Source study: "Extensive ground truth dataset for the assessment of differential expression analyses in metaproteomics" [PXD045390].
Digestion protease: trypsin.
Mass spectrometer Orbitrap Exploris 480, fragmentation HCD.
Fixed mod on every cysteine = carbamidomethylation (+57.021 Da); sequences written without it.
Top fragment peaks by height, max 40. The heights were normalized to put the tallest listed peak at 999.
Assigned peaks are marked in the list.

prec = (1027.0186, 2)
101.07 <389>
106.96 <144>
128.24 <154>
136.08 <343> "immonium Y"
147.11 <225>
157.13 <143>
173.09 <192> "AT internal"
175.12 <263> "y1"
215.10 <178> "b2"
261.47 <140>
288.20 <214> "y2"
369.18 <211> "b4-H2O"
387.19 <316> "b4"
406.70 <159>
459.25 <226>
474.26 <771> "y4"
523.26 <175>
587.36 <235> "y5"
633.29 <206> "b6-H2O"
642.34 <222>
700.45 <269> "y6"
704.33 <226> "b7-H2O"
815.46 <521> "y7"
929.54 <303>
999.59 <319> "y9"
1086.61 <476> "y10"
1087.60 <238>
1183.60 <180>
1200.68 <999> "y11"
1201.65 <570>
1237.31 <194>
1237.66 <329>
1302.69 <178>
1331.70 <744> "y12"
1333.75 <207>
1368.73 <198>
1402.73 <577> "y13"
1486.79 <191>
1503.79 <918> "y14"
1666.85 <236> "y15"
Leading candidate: VDATYTAMNSAIDLIGEIR
Conf.: 99%
Modifications: none; Formula: C88H145N23O31S; Theoretical neutral mass: 2052.0198 Da; Error: +1.4 ppm; Cleavages seen: 14 of 18; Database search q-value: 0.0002; Neutral mass: 2052.023 Da; Residues the ladder does not order: V1-D2, A3-T4, A11-I12, G16-E17